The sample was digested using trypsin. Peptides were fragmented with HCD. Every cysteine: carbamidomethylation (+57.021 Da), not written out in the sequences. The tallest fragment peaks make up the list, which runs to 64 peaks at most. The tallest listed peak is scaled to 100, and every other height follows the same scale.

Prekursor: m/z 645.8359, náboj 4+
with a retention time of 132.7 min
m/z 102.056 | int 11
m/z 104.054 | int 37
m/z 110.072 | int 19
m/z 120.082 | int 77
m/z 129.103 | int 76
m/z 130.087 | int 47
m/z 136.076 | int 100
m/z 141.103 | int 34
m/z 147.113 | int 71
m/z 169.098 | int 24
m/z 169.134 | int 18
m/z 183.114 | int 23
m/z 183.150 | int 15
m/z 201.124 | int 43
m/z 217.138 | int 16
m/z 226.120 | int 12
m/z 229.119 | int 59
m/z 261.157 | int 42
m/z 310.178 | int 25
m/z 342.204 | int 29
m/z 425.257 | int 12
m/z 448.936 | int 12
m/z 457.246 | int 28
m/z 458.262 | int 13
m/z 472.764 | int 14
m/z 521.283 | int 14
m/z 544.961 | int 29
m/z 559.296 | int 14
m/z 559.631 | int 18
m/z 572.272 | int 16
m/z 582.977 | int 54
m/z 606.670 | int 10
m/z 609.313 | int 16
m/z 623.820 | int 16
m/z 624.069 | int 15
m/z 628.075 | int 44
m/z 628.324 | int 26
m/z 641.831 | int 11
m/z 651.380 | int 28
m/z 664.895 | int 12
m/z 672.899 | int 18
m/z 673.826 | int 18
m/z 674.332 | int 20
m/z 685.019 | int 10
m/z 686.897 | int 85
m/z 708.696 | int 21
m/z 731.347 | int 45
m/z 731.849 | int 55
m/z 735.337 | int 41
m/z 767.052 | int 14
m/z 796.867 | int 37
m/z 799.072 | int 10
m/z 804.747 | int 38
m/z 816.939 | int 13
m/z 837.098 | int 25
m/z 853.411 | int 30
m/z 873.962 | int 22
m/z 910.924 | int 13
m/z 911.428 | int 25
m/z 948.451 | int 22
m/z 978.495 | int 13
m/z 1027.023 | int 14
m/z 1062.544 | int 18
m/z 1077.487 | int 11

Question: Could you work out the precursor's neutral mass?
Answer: 2579.314 Da, which is the difference m/z − 1.00728 multiplied by 4.

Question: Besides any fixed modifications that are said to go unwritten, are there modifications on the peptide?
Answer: No, none.

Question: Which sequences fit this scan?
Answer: APLALERGLRGTHMENVYDFYK
Posterior probability: 0.99
Not ruled out: none in contention

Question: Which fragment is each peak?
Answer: 102.06 = immonium E; 104.05 = immonium M; 110.07 = immonium H; 120.08 = immonium F; 129.10 = y1-18; 130.09 = y1-17; 136.08 = immonium Y; 141.10 = a2; 147.11 = y1; 169.10 = b2; 310.18 = y2; 457.25 = y3; 544.96 = b15^3; 572.27 = y4; 582.98 = b16^3; 628.08 = y21^4; 628.32 = y21^4+i; 686.90 = b13^2; 708.70 = b19^3; 735.34 = y5; 767.05 = y19^3; 804.75 = y20^3; 816.94 = b15^2; 837.10 = y21^3; 873.96 = b16^2; 948.45 = y7; 1062.54 = b19^2; 1077.49 = y8